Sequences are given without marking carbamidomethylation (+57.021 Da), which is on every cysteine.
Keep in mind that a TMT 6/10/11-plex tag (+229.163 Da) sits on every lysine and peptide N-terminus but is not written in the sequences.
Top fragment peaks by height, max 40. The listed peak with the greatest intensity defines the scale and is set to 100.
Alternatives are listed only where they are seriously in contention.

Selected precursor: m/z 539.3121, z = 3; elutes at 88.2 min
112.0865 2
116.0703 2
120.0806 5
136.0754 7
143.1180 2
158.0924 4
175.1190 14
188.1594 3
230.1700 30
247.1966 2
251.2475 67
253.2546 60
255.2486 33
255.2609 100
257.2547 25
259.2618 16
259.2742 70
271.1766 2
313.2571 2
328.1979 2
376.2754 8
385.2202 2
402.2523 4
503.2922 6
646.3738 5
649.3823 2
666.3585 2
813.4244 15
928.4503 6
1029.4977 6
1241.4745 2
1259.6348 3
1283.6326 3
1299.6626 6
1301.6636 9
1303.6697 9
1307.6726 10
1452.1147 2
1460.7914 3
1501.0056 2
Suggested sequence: KTDFYTGGLR 90%
Molecular formula: C68[13C]8H120N16[15N]2O20
Calculated mass: 1614.9135 Da
Explained intensity: 19%
Bonds covered: 6 of 9
Stretches of unproven order: T6-L9
What each peak is: {"y1": 175.12, "y5": 503.29, "y6": 666.36, "y7": 813.42, "y8": 928.45, "y9": 1029.50, "y1-17": 158.09, "y2-17": 271.18, "y3-17": 328.20, "y4-17": 385.22, "immonium R-17": 112.09, "immonium F": 120.08, "immonium Y": 136.08, "cleaved tag": 230.17}

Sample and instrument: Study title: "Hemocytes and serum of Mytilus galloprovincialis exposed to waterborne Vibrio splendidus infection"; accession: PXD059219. The specimen is from Mytilus galloprovincialis. Conditions of this sample: run type: fraction series; material: hemocytes; tmt mix: 5 control and 5 Vibrio splendidus infected pools; fraction: high pH fraction 7. Proteins were proteolysed with trypsin. The mass spectrometer was LTQ Orbitrap Elite.